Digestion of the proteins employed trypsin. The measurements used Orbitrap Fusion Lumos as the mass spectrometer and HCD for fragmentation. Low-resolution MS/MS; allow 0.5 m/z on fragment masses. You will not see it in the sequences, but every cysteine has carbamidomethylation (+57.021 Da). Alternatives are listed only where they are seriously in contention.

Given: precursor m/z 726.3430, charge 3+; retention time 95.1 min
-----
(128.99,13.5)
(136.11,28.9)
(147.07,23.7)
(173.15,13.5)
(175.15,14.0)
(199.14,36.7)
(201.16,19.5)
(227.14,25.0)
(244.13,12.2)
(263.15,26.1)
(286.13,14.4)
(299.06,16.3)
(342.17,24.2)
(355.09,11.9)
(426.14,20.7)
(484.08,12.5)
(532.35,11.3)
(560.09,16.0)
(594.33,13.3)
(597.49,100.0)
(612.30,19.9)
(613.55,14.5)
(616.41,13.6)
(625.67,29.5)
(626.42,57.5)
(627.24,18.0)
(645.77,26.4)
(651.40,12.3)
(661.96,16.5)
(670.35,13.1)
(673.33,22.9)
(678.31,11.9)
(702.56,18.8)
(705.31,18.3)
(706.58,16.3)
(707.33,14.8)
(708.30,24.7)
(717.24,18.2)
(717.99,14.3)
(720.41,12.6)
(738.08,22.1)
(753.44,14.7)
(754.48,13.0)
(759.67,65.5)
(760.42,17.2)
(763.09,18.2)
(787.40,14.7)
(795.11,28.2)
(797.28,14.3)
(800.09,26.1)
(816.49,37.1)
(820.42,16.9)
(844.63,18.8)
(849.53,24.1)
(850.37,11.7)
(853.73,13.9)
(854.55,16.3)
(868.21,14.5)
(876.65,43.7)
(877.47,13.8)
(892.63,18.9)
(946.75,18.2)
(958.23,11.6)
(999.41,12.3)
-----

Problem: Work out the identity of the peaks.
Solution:
y14²⁺	876.65
immonium Y	136.11
y13²⁺	795.11
y10²⁺	645.77
b2	263.15
y12²⁺	738.08
b3	426.14
y11²⁺	702.56
y6	753.44
y1	175.15
y5	616.41
prec-H2O³⁺	720.41
y15²⁺	958.23
y8²⁺	532.35

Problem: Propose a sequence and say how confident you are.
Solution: M[Oxidation]DYYNALNLYM[Oxidation]HQVLTR - 0.99

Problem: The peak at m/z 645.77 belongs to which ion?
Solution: Peak m/z 645.77 -> y10²⁺: the last 10 residues (NLYMHQVLTR), charge 2+.

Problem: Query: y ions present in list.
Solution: y1, y5, y6, y8, y10, y11, y12, y13, y14 and y15.